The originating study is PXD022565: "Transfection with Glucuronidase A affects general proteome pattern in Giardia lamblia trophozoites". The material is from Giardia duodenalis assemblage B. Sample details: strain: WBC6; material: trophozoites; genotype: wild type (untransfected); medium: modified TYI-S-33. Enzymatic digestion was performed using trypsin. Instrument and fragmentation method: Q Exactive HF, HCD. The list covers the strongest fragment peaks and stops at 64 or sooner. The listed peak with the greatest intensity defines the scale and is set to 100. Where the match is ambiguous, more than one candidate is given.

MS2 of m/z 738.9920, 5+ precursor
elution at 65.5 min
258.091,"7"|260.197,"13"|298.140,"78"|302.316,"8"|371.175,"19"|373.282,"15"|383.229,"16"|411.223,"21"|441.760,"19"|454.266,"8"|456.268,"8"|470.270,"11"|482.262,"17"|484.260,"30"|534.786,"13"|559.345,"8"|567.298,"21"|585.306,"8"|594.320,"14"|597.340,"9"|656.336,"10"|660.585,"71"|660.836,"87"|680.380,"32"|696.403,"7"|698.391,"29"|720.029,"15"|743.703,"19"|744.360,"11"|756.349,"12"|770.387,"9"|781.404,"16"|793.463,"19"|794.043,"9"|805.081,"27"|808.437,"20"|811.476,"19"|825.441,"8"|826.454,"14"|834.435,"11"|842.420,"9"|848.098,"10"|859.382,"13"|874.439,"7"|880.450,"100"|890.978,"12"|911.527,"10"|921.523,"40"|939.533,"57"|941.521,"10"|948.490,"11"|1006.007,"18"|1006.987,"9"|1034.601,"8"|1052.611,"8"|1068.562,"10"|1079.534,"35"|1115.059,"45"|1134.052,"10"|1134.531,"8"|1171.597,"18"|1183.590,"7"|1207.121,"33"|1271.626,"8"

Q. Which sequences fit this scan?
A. LPC(cam)LLTIAGIPEALAFDDIKENLDKDEHADILK
Confidence in the match: high, 99%

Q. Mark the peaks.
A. 258.091 [int PC(cam)] | 260.197 [y2] | 298.140 [int PEA] | 371.175 [b3] | 373.282 [y3] | 411.223 [int IPEA] | 482.262 [int PEALA] | 484.260 [b4] | 534.786 [y9^2] | 559.345 [y5] | 585.306 [int PC(cam)LLT] | 594.320 [y15^3] | 597.340 [b5] | 680.380 [b6-18] | 696.403 [y6] | 698.391 [b6] | 720.029 [y18^3] | 743.703 [y19^3] | 770.387 [y13^2] | 781.404 [y20^3] | 793.463 [b7-18] | 805.081 [y21^3] | 811.476 [b7] | 825.441 [y7] | 834.435 [y14^2] | 848.098 [y22^3] | 880.450 [y23^3] | 890.978 [y15^2] | 921.523 [b9-18] | 939.533 [b9] | 948.490 [y16^2] | 1006.007 [y17^2] | 1034.601 [b10-18] | 1052.611 [b10] | 1068.562 [y9] | 1079.534 [y18^2] | 1115.059 [y19^2] | 1171.597 [y20^2] | 1183.590 [y10] | 1207.121 [y21^2] | 1271.626 [y22^2]

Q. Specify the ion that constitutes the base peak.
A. m/z 880.450 is labelled y23^3, which refers to the last 23 residues (PEALAFDDIKENLDKDEHADILK), charge 3+.